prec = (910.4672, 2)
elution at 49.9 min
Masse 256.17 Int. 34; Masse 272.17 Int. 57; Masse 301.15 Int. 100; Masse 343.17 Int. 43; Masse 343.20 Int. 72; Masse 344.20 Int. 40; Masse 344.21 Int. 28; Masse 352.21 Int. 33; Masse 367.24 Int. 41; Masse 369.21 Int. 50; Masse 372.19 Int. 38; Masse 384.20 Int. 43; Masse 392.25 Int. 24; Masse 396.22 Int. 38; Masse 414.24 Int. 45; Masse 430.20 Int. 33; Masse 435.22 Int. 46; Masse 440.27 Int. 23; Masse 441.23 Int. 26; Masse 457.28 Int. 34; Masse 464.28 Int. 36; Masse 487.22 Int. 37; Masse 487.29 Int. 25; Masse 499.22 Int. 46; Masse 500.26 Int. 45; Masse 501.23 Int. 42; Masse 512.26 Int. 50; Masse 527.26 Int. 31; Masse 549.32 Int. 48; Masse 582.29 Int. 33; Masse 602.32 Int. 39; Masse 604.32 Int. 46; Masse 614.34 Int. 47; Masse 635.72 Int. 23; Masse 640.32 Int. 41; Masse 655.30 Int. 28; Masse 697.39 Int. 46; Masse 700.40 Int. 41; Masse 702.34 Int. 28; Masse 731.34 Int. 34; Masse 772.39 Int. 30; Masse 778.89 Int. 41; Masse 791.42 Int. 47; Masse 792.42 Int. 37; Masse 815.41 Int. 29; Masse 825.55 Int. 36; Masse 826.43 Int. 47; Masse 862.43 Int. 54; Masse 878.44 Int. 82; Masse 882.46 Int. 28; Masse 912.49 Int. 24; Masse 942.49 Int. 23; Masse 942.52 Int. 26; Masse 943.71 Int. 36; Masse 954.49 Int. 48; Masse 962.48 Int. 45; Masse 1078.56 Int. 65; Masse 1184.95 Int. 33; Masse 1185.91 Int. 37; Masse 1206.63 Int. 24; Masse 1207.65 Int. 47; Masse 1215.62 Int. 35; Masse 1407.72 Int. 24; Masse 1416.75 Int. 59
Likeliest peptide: SAIAAAEQTVSNAGSAIMK
Est. probability: 0.90
Mods: none; Molecular formula: C75H130N22O28S; Precursor neutral mass: 1818.920 Da; Residues whose order the peaks leave open: S1-A4, A6-E7, T9-V10, N12-G14, S15-K19
Assignments:
m/z 549.32: y5
m/z 791.42: y8
m/z 878.44: y9
m/z 1078.56: y11
m/z 1206.63: y12
m/z 343.20: b4
m/z 414.24: b5
m/z 942.49: b10
m/z 396.22: b5-H2O

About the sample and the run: Sample from Arabidopsis thaliana. Experimental condition: material: seedlings; time: 10 days; extract: anti-GFP immunoprecipitation. Protease for the digest: trypsin. Acquired on timsTOF Pro with CID.